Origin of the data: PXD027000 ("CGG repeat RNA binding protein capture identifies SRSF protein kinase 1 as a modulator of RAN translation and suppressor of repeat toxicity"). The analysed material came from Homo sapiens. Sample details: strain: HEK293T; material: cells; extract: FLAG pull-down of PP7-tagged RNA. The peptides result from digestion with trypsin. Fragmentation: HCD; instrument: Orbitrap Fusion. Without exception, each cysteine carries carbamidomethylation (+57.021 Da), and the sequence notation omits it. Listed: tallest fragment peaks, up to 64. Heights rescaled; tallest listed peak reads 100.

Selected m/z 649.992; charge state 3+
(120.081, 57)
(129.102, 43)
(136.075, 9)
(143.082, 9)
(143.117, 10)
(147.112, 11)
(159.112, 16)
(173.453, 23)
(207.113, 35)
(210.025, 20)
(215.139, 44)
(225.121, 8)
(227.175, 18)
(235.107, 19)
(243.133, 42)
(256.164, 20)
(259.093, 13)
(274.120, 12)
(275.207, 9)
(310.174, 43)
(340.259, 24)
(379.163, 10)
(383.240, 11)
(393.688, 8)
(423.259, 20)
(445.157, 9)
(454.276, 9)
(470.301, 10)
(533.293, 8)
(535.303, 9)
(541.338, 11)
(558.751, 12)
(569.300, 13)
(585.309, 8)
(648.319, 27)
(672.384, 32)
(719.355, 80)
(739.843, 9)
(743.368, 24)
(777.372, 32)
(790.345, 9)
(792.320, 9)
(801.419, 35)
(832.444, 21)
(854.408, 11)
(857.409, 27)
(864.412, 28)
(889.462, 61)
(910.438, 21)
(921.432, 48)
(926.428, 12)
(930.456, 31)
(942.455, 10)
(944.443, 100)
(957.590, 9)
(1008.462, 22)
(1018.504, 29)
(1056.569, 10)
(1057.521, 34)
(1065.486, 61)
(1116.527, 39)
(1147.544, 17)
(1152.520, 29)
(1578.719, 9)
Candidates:
#1 KLEVAMEEEGLADEEKK, probability 0.99
Monoisotopic mass: 1946.9507 Da | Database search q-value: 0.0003 | From protein: Serine/threonine-protein kinase 38-like (STK38L, Q9Y2H1) | Protein's organism: Homo sapiens | Neutral mass: 1946.954 Da
Peak labels:
(120.081, 57) unassigned
(129.102, 43) y1-H2O
(136.075, 9) unassigned
(143.082, 9) unassigned
(143.117, 10) unassigned
(147.112, 11) y1
(159.112, 16) unassigned
(173.453, 23) unassigned
(207.113, 35) unassigned
(210.025, 20) unassigned
(215.139, 44) unassigned
(225.121, 8) unassigned
(227.175, 18) unassigned
(235.107, 19) unassigned
(243.133, 42) unassigned
(256.164, 20) unassigned
(259.093, 13) unassigned
(274.120, 12) unassigned
(275.207, 9) y2
(310.174, 43) unassigned
(340.259, 24) unassigned
(379.163, 10) unassigned
(383.240, 11) unassigned
(393.688, 8) unassigned
(423.259, 20) unassigned
(445.157, 9) EEEG internal
(454.276, 9) unassigned
(470.301, 10) b4
(533.293, 8) y4
(535.303, 9) unassigned
(541.338, 11) b5
(558.751, 12) unassigned
(569.300, 13) unassigned
(585.309, 8) unassigned
(648.319, 27) y5
(672.384, 32) b6
(719.355, 80) y6
(739.843, 9) y13^2
(743.368, 24) unassigned
(777.372, 32) unassigned
(790.345, 9) unassigned
(792.320, 9) unassigned
(801.419, 35) b7
(832.444, 21) y7
(854.408, 11) unassigned
(857.409, 27) unassigned
(864.412, 28) unassigned
(889.462, 61) y8
(910.438, 21) y16^2
(921.432, 48) unassigned
(926.428, 12) unassigned
(930.456, 31) b8
(942.455, 10) unassigned
(944.443, 100) unassigned
(957.590, 9) unassigned
(1008.462, 22) unassigned
(1018.504, 29) y9
(1056.569, 10) unassigned
(1057.521, 34) unassigned
(1065.486, 61) unassigned
(1116.527, 39) b10
(1147.544, 17) y10
(1152.520, 29) unassigned
(1578.719, 9) unassigned